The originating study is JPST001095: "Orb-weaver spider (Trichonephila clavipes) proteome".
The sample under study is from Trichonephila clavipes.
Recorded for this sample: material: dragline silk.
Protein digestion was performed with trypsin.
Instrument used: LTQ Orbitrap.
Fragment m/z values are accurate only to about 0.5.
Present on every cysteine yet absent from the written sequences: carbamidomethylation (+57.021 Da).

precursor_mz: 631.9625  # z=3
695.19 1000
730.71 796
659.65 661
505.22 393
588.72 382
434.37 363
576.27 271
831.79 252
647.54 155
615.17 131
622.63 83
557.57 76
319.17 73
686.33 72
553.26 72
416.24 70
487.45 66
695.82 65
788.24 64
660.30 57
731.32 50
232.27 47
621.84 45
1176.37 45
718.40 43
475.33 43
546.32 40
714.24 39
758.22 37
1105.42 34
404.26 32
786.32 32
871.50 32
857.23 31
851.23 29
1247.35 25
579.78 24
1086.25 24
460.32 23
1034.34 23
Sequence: GYGGLGGGSDAAAAAAAAADSGR
Certainty: fairly high, 90%
Modifications: none
Chemical formula: C76H120N26O31
Share of listed intensity explained: 83%
Backbone bonds with an ion: 8 of 22
Termini: one end was not made by the enzyme
Ions assigned:
| m/z | ion |
|---|---|
| 232.27 | y2+ |
| 319.17 | y3+ |
| 416.24 | y4-H2O+ |
| 434.37 | y4+ |
| 505.22 | y5+ or b6+ |
| 553.26 | b14++ |
| 576.27 | y6+ |
| 579.78 | b15-H2O++ |
| 588.72 | b15++ |
| 615.17 | b16-H2O++ |
| 647.54 | y7+ |
| 659.65 | b17++ |
| 695.19 | y17++ or b18++ |
| 718.40 | y8+ |
| 730.71 | b19++ |
| 831.79 | b21++ |
| 1034.34 | b13+ |
| 1105.42 | b14+ |
| 1176.37 | b15+ |